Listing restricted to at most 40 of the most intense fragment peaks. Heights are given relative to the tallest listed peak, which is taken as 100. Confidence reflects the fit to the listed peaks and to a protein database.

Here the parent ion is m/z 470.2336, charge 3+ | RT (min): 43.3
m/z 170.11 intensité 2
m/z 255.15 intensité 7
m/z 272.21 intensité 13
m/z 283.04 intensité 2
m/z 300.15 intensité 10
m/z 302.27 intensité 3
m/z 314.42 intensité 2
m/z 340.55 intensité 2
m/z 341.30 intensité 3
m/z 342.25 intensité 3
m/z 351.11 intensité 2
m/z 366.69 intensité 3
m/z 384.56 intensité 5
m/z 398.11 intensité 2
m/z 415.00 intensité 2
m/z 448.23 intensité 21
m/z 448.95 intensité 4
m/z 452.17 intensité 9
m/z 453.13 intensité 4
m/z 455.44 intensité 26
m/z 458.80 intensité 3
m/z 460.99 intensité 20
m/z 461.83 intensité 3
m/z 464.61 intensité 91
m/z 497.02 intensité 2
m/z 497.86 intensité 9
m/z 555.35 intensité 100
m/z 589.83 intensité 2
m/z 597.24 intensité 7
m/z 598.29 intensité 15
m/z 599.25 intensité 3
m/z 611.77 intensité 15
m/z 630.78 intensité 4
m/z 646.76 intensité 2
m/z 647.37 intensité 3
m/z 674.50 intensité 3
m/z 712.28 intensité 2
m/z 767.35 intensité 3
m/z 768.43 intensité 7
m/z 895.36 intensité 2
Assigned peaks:
555.35,y9²⁺
464.61,parent-H2O³⁺
448.23,y7²⁺
460.99,b7²⁺
611.77,y10²⁺
272.21,a2
300.15,b2
497.86,y8²⁺
452.17,b7-H2O²⁺ or b7-NH3²⁺
366.69,y6²⁺
302.27,y5²⁺
895.36,y7
ID: WLDVYENEGKR (confidence 0.98)
Modified residues: none; Formula: C63H93N17O20; Mass error: +0.5 ppm; Matched intensity: 70%; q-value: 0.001; Observed mass: 1407.679 Da; Order not shown by the fragments: E8-R11

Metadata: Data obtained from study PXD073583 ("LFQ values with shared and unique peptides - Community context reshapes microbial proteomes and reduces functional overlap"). Conditions of this sample: medium: YCFA medium. The protease used was trypsin. Fragmentation: CID. Fragment m/z values are accurate only to about 0.5.